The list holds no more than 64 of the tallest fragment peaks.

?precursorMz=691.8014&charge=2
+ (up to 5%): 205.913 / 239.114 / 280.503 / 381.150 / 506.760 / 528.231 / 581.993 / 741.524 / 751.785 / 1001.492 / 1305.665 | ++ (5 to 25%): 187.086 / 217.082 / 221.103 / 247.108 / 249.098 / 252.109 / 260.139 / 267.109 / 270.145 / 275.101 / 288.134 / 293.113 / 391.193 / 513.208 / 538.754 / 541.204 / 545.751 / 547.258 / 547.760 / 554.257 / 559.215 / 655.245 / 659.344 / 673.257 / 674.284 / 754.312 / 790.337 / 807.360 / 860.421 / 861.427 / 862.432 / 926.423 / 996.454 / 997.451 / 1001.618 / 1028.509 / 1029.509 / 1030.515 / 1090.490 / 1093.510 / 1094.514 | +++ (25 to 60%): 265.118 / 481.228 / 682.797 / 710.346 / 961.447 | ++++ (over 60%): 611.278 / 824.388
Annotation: 824.388 [y7], 611.278 [y5], 710.346 [y6], 682.797 [p-H2O^2+], 481.228 [y8^2+], 961.447 [y8], 265.118 [a2], 1090.490 [y9], 655.245 [b5-H2O], 807.360 [y7-NH3], 541.204 [b4-H2O], 673.257 [b5], 391.193 [y3], 267.109 [int. EH], 252.109 [int. HN], 554.257 [y4], 249.098 [int. EH-H2O], 559.215 [b4], 754.312 [b6-H2O], 545.751 [y9^2+], 217.082 [int. SE], 293.113 [b2], 275.101 [b2-H2O], 381.150 [int. EHN], 239.114 [int. EH-CO]
Best hit: EYEHNVGYSER
Probability correct: 99%
Mods: none
Calculated monoisotopic mass: 1381.5899 Da
Bond coverage: 7 of 10
Protein match: Valine--tRNA ligase (valS, Q8KC74)
Position in protein: 347-357
Measured neutral mass: 1381.588 Da
Termini: one end was not made by the enzyme

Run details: Sample organism: Chlorobaculum tepidum TLS. Experimental condition: material: whole cell lysate; time: 20 hours post incubation. For digestion, trypsin was used. Spectra were acquired by HCD fragmentation.